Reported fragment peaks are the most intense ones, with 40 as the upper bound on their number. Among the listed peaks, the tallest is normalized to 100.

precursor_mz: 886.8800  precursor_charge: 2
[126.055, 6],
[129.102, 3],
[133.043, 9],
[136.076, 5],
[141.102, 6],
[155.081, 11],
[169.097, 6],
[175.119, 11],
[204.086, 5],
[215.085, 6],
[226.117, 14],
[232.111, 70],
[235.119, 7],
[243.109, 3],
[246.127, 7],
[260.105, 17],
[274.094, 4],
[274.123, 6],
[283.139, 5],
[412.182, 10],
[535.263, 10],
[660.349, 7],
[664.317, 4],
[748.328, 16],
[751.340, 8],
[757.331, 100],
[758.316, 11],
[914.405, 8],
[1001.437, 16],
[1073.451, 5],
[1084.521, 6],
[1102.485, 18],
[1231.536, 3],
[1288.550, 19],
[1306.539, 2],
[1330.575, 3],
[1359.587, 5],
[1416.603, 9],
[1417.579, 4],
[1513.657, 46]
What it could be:
- C(+57.02)VPGAGETSYSESLC(+57.02)R (99%)
Modified residues: carbamidomethylation on C1 and carbamidomethylation on C15 | Elemental formula: C71H113N21O28S2 | Theoretical neutral mass: 1771.7505 Da | Explained intensity: 84% | Protein: Melanotransferrin (MELTF, P08582) | Position in protein: 172-187 | Observed mass: 1771.745 Da
Assignments: 175.119 is y1, 535.263 is y4, 664.317 is y5, 751.340 is y6, 914.405 is y7, 1001.437 is y8, 1102.485 is y9, 1231.536 is y10, 1288.550 is y11, 1359.587 is y12, 1416.603 is y13, 1513.657 is y14, 757.331 is y14++, 260.105 is b2, 748.328 is y14-H2O++, 133.043 is a1, 232.111 is a2, 155.081 is internal PG, 226.117 is internal PGA, 246.127 is internal LC(+57.02)-CO, 274.123 is internal LC(+57.02), 283.139 is internal PGAG, 412.182 is internal PGAGE, 136.076 is imm. Y

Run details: Biological source: Homo sapiens. Recorded for this sample: material: urine; clinical group: healthy; extract: protein fraction (ultrafiltration retentate, digested); fraction: fraction 3-5; method: LC-MS/MS, Q Exactive. Ion dissociation was performed by HCD.